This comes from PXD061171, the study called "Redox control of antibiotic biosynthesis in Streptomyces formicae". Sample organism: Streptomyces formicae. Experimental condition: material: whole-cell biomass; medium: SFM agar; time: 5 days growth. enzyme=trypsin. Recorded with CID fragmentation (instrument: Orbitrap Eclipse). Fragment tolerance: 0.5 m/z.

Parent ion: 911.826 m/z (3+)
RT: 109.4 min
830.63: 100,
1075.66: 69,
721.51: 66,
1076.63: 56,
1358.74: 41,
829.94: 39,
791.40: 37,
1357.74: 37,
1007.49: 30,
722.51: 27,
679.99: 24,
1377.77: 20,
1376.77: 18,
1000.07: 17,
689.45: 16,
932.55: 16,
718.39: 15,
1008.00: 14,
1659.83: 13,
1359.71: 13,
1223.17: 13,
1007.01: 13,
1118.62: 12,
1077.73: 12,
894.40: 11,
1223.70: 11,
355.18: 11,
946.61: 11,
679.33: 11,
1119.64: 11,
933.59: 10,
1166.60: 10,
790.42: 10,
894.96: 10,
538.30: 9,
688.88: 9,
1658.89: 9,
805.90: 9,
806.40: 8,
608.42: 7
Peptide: [TMTpro]-VGFLPQEPGFPAAWTITDVLDR
Estimated probability: 90%
Other possibilities: nothing close
Elemental formula: C122[13C]7H194N28[15N]2O35; Matched intensity: 61%; Bonds covered: 9 of 21; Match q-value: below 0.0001; Protein: ATPase component of ABC transporter (KY5_0005c, A0A291QNM4); Residues: 87-108; Protein's organism: Streptomyces formicae; Order not fixed by the main ion series: V1-F3, P5-Q6, P8-F10, P11-A13, T15-I16, T17-V19, L20-R22
Fragment ions: y6 (718.39), y8 +TI (932.55), y9 +W (1118.62), y12 +PAA (1357.74), y12 2+ (679.33), y15 +PGF (1658.89), y15 2+ (829.94), y16 2+ +E (894.40), y18 2+ +PQ (1007.49), b3 +[TMTpro]-VGF (608.42), b4 +L (721.51), b6 +PQ (946.61), b7 +E (1075.66), b7 2+ (538.30), b10 +PGF (1376.77), b10 2+ (688.88), b19 2+ (1166.60), b10-H2O (1358.74), b4 isotope (722.51), y8 isotope (933.59), b7 isotope (1076.63), b10 isotope (1377.77)